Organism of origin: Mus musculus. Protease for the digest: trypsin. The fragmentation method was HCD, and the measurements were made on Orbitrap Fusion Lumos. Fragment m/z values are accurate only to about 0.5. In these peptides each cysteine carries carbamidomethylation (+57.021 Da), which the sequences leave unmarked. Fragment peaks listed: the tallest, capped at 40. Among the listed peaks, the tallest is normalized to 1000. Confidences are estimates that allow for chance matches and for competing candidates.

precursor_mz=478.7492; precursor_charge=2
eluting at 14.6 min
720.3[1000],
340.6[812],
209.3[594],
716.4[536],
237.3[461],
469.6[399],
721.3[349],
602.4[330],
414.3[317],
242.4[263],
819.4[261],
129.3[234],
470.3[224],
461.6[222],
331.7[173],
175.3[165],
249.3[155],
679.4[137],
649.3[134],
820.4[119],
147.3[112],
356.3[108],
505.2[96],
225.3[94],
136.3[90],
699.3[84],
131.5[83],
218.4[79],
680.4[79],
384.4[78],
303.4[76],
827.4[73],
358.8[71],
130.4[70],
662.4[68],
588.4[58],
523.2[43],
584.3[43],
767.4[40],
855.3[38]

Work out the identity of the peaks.
505.2 y4
649.3 y6
720.3 y7
819.4 y8
469.6 precursor-H2O++
721.3 y7 M+1
820.4 y8 M+1

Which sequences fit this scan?
HVAGSTQTR
Chance of being right: 0.99

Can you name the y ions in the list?
y4, y6, y7 and y8.

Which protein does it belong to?
Protein Aster-B (Gramd1b, Q80TI0), residues 597 to 605.

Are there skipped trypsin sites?
No missed cleavages.

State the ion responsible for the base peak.
The peak at m/z 720.3 comes from y7, that is, the last 7 residues (AGSTQTR), charge 1+.